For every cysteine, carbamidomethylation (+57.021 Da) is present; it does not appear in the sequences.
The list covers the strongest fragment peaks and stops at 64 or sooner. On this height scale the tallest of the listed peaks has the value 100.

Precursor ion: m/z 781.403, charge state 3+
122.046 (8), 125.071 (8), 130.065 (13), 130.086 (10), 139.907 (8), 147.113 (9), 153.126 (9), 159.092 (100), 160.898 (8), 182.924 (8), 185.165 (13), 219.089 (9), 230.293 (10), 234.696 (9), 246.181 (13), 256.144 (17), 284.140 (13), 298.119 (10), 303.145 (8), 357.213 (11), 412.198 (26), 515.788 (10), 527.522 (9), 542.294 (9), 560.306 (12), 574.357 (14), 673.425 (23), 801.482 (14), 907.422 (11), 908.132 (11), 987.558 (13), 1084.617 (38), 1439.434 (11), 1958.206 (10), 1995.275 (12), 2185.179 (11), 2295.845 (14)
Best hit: IVGGTNASWGEWPWQVSLQVK
How sure: 90%
PTMs: none | Molecular formula: C109H160N28O30 | Backbone bonds with an ion: 8 of 20 | Stretches of unproven order: I1-N6, A7-W12, S17-Q19
Annotated peaks: 130.086 y1-NH3+, 147.113 y1+, 159.092 W immonium, 185.165 a2+, 246.181 y2+, 256.144 internal WP-CO, 284.140 internal WP, 357.213 y3-NH3+, 412.198 internal PWQ, 542.294 b6+, 574.357 y5+, 673.425 y6+, 801.482 y7+, 987.558 y8+, 1084.617 y9+

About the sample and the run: The proteins had been digested by trypsin. Instrument | Q Exactive.